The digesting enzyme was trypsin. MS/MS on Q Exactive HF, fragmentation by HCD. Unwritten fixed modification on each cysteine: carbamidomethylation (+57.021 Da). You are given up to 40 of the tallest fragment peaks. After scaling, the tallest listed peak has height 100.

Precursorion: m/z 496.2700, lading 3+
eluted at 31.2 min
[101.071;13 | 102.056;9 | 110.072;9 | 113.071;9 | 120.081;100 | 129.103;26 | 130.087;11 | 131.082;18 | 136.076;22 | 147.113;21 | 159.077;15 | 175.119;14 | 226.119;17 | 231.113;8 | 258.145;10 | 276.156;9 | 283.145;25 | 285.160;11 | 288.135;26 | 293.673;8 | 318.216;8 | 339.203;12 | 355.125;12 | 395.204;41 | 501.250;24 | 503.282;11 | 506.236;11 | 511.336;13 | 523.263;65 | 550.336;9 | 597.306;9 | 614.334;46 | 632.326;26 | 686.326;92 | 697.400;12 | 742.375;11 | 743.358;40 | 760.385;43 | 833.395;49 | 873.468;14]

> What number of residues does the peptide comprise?
It contains 12 residues.

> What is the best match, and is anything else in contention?
M[+15.9949]KPQLLQENLEK (99%)

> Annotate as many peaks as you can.
b5 at 614.334, y6 at 760.385, y6-NH3 at 743.358, y1-H2O at 129.103, y5 at 632.326, b4 at 501.250, y1 at 147.113, y7 at 873.468, imm(Q) at 101.071, int(PQL) at 339.203, y4 at 503.282, y1-NH3 at 130.087, y6-H2O at 742.375, y2-H2O at 258.145, b5-NH3 at 597.306, y2 at 276.156, imm(E) at 102.056, b5-CH4SO at 550.336
Likely also present: GTFYQGYR/2 at m/z 496.24, with b2 at 159.077, y1 at 175.119, y3 at 395.204, y4 at 523.263, y5 at 686.326, y6 at 833.395